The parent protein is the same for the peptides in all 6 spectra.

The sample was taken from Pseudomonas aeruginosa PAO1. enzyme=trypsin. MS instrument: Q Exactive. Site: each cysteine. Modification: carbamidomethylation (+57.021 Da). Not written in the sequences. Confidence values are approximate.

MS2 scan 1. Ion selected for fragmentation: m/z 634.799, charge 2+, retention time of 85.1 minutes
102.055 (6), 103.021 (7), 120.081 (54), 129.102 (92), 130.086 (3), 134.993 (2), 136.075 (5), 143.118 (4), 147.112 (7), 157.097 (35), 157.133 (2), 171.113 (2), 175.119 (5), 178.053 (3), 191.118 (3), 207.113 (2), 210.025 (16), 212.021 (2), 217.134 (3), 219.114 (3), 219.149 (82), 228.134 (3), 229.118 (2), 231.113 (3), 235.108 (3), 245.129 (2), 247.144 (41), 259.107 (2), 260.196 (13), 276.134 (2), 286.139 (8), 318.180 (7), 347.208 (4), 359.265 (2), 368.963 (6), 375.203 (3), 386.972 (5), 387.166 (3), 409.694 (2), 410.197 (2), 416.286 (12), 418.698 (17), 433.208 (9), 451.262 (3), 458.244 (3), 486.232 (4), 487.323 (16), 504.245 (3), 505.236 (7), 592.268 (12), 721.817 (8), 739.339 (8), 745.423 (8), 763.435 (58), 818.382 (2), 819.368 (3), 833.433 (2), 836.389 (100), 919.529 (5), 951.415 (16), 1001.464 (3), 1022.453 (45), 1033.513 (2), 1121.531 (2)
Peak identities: y1 +R (175.12), y5 (505.24), y6 +S (592.27), y7 +F (739.34), y8 +P (836.39), y8++ (418.70), y9 +D (951.42), y10 +A (1022.45), y11 +V (1121.53), b2 +FV (247.14), b3 +A (318.18), b4 +D (433.21), y8-H2O (818.38), y8-NH3 (819.37), y8-H2O++ (409.69), a2 (219.15), int(VA-CO) (143.12), int(VA) (171.11), int(FS-CO) (207.11), int(PF-CO) (217.13), int(FS) (235.11), int(PF) (245.13), int(VAD) (286.14), imm E (102.06), imm F (120.08), y8-H2O++ isotope (410.20)
Peptide call: FVADPFSGSGER (confident, 99%)

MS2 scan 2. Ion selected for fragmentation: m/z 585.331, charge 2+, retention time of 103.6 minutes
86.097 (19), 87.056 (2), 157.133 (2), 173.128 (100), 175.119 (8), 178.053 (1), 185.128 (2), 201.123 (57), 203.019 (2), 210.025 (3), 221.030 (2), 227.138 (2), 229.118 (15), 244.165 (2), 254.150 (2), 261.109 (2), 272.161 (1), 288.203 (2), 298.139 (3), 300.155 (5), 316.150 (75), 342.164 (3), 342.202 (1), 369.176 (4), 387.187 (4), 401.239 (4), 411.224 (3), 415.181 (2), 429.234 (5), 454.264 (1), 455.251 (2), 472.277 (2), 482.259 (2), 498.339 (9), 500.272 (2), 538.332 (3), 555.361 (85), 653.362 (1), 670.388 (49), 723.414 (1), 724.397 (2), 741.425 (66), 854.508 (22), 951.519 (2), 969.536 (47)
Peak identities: y1 +R (175.12), y2 +L (288.20), y4 +PL (498.34), y5 +G (555.36), y6 +D (670.39), y7 +A (741.43), y8 +L (854.51), y9 +D (969.54), b2 +SL (201.12), b3 +D (316.15), b4 +L (429.23), b5 +A (500.27), y5-NH3 (538.33), y6-NH3 (653.36), y7-H2O (723.41), y7-NH3 (724.40), y9-H2O (951.52), b3-H2O (298.14), b4-H2O (411.22), b5-H2O (482.26), a2 (173.13), a4 (401.24), a5 (472.28), int(LA-CO) (157.13), int(LA) (185.13), int(LD) (229.12), int(DLA) (300.16), int(LDL) (342.20), int(DLAD) (415.18), imm L/I (86.10)
Peptide call: SLDLADGPLLR (confident, 99%)

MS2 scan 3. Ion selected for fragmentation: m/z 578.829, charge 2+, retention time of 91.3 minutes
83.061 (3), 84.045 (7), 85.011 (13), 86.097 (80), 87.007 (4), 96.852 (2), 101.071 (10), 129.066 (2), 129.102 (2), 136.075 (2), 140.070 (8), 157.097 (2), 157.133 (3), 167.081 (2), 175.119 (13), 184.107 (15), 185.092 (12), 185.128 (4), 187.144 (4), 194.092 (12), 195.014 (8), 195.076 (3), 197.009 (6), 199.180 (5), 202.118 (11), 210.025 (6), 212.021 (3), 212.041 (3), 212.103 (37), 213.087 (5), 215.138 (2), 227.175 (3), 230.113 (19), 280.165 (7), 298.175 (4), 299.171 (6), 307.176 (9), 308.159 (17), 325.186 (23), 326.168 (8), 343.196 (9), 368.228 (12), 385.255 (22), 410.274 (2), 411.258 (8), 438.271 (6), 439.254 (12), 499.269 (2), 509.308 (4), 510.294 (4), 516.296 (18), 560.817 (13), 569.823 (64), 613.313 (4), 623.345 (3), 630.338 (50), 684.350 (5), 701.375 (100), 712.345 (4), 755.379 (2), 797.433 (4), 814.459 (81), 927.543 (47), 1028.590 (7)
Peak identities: y1 +R (175.12), y3 +PL (385.26), y4 +M (516.30), y5 +N (630.34), y6 +A (701.38), y7 +L (814.46), y8 +I (927.54), y9 +T (1028.59), b2 +QT (230.11), b3 +I (343.20), y3-NH3 (368.23), y4-NH3 (499.27), y5-NH3 (613.31), y6-NH3 (684.35), y7-NH3 (797.43), b2-H2O (212.10), b2-NH3 (213.09), b3-H2O (325.19), b3-NH3 (326.17), b4-H2O (438.27), b4-NH3 (439.25), b5-H2O (509.31), b5-NH3 (510.29), b6-H2O (623.35), b7-NH3 (755.38), a1 (101.07), a2 (202.12), precursor-H2O++ (569.82), int(LA-CO) (157.13), int(LA) (185.13), int(TI-CO) (187.14), int(IL-CO) (199.18), int(TI) (215.14), int(IL) (227.18), int(LAN) (299.17), imm Q-NH3 (84.05), imm L/I (86.10)
Peptide call: QTILANMPLR (confident, 99%)

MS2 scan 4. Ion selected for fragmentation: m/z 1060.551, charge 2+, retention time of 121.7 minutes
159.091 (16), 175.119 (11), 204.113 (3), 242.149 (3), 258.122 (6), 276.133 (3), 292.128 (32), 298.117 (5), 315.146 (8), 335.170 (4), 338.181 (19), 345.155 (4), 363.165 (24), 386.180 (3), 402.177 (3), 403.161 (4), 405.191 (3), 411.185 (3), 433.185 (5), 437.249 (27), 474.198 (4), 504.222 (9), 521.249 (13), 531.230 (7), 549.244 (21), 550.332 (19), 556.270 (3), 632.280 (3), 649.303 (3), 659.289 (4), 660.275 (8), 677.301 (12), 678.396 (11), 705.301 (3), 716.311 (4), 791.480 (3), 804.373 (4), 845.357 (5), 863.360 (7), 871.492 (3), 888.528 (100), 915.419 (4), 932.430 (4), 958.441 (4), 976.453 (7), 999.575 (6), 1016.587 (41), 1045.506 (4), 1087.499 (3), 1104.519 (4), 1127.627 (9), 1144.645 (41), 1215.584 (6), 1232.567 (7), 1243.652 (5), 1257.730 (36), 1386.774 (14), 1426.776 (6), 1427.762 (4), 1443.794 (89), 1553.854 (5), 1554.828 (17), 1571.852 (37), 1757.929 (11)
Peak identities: y1 +R (175.12), y2 +Y (338.18), y3 +V (437.25), y4 +I (550.33), y5 +Q (678.40), y6 +L (791.48), y7 +P (888.53), y8 +Q (1016.59), y9 +Q (1144.65), y10 +L (1257.73), y11 +E (1386.77), y12 +G (1443.79), y13 +Q (1571.85), y14 +W (1757.93), b3 +SGF (292.13), b4 +A (363.17), b5 +W (549.24), b6 +Q (677.30), b8 +GE (863.36), b9 +L (976.45), b11 +QQ (1232.57), y9-NH3 (1127.63), y12-NH3 (1426.78), y13-NH3 (1554.83), b4-H2O (345.16), b5-H2O (531.23), b6-H2O (659.29), b6-NH3 (660.28), b7-H2O (716.31), b8-H2O (845.36), b9-H2O (958.44), a4 (335.17), a5 (521.25), a6 (649.30), int(LQ) (242.15), int(AW) (258.12), int(GFA) (276.13), int(WQ) (315.15), int(AWQ) (386.18), int(FAW) (405.19), imm W (159.09)
Peptide call: SGFAWQGELQQPLQIVYR (confident, 99%)

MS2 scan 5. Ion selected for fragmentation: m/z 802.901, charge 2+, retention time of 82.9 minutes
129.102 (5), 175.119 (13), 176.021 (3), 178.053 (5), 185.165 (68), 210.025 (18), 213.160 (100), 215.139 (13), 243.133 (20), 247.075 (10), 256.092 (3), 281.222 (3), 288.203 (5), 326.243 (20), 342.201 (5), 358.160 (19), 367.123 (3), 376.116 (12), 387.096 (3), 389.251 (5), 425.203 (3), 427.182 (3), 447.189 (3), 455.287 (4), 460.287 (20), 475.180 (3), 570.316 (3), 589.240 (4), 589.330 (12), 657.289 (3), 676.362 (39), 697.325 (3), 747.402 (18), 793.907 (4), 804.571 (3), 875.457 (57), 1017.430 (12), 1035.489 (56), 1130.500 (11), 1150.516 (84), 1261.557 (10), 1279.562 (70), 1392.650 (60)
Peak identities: y1 +R (175.12), y2 +L (288.20), y3 +T (389.25), y4 +A (460.29), y5 +E (589.33), y6 +S (676.36), y7 +A (747.40), y9 +AG (875.46), y10 +C (1035.49), y11 +D (1150.52), y12 +E (1279.56), y13 +L (1392.65), b2 +IV (213.16), b3 +L (326.24), b4 +E (455.29), b5 +D (570.32), y12-H2O (1261.56), a2 (185.17), int(TL) (215.14), int(LE) (243.13), int(VLE) (342.20), int(LED) (358.16)
Peptide call: IVLEDCAGASEATLR (confident, 99%)

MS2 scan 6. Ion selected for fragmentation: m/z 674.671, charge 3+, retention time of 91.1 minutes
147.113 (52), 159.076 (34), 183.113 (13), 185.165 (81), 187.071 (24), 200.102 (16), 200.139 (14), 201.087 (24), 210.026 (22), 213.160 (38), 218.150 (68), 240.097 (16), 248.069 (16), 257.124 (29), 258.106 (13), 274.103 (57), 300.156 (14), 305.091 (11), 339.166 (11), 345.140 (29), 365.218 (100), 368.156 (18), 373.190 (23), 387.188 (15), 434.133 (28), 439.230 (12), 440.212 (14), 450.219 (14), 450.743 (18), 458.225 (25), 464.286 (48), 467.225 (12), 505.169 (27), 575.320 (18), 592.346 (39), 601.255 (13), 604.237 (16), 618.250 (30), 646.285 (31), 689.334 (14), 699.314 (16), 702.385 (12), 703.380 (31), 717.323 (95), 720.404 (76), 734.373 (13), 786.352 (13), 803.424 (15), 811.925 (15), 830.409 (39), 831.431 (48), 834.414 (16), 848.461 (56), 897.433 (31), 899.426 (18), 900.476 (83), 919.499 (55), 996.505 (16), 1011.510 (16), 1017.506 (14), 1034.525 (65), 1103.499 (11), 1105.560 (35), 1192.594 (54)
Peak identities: y1 +K (147.11), y2 +A (218.15), y3 +F (365.22), y3++ (183.11), y4 +V (464.29), y5 +Q (592.35), y6 +Q (720.40), y7 +Q (848.46), y8 +A (919.50), y9 +D (1034.53), y10 +A (1105.56), y11 +S (1192.59), b2 +IV (213.16), b3 +C (373.19), b6 +SGE (646.29), b7 +A (717.32), b8 +L (830.41), b11 +SAD (1103.50), y2-H2O (200.14), y5-NH3 (575.32), y6-NH3 (703.38), y7-NH3 (831.43), y9-NH3 (1017.51), b7-H2O (699.31), b9-H2O (899.43), a2 (185.17), int(SA) (159.08), int(GE) (187.07), int(AQ) (200.10), int(EA) (201.09), int(GEA-H2O) (240.10), int(CS) (248.07), int(QQ) (257.12), int(GEA) (258.11), int(SGE) (274.10), int(CSG) (305.09), int(SGEA) (345.14), int(LSAD) (387.19), int(CSGE) (434.13)
Peptide call: IVCSGEALSADAQQQVFAK (confident, 99%)
Likely interfering peptide: IKEFTDYVQPNVQVSEK (3+, m/z 675.35): b6 (734.37), y7 (803.42), b7 (897.43), y8 (900.48), b8 (996.51)

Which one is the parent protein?
Probable non-ribosomal peptide synthetase (PA2402, Q9I179).